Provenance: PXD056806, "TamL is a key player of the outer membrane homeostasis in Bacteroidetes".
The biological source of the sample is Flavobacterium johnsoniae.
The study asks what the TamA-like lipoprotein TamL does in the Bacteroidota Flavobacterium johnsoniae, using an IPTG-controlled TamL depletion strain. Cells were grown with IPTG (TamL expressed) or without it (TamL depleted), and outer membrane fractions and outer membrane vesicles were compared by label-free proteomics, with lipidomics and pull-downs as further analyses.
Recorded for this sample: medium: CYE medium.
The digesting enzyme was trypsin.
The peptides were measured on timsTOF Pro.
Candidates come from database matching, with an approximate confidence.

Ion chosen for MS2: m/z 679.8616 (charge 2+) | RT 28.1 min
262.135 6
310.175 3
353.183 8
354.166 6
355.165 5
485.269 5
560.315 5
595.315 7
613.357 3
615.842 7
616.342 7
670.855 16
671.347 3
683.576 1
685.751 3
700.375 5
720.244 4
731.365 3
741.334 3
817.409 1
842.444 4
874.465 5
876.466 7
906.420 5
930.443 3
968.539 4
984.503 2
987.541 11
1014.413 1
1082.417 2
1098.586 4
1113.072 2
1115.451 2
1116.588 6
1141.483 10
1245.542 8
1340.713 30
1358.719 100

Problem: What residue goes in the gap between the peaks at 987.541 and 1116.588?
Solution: Subtraction gives 129.047, which matches the residue mass of glutamate (E) (129.043).

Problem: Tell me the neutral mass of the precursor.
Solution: (m/z − 1.00728) × 2 = 1357.709 Da.

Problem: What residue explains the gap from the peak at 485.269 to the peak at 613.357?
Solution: The distance between the peaks is 128.088, which fits the residue mass of lysine (K), 128.095.

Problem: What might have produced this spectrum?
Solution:
1) ELELKNEQLDK (almost certain, 99%)

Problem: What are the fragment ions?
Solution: {"y_2 +DK": 262.14, "y_7": 874.47, "y_8 +L": 987.54, "y_9 +E": 1116.59, "b_4": 485.27, "b_5 +K": 613.36, "b_8 +NEQ": 984.50, "y_9-H2O": 1098.59, "b_3-H2O": 354.17, "parent-H2O^2": 670.86, "parent-NH3^2": 671.35, "parent": 1358.72}

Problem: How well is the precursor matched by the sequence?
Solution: By calculation the m/z is 679.8617, which means an error of -0.2 ppm.